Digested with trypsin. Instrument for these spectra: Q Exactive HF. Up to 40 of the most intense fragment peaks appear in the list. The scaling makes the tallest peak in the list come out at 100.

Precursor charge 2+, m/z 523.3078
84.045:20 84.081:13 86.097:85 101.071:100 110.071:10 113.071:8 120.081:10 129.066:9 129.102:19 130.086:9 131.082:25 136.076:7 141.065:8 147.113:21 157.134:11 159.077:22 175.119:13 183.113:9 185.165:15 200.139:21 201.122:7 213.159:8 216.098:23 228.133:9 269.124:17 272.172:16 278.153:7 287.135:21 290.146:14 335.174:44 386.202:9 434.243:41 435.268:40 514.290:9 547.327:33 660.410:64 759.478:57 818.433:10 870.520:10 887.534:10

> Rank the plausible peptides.
ASQVLLVGMK
Assignment confidence: 99%

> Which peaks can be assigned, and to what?
101.071 Q immonium, 86.097 L/I immonium, 660.410 y6, 759.478 y7, 335.174 y3, 434.243 y4, 547.327 y5, 131.082 a2, 216.098 SQ internal, 159.077 b2, 147.113 y1, 287.135 b3, 200.139 QV-CO internal, 84.045 Q-NH3 immonium, 129.102 y1-H2O, 269.124 b3-H2O, 185.165 VL-CO internal, 84.081 K-NH3 immonium, 887.534 y8, 228.133 QV internal, 386.202 b4, 130.086 y1-NH3, 141.065 b2-H2O, 213.159 VL internal, 278.153 y2

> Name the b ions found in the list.
b2, b3 and b4.

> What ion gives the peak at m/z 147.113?
The peak at m/z 147.113 is assigned to y1, which represents the last residue (K), charge 1+.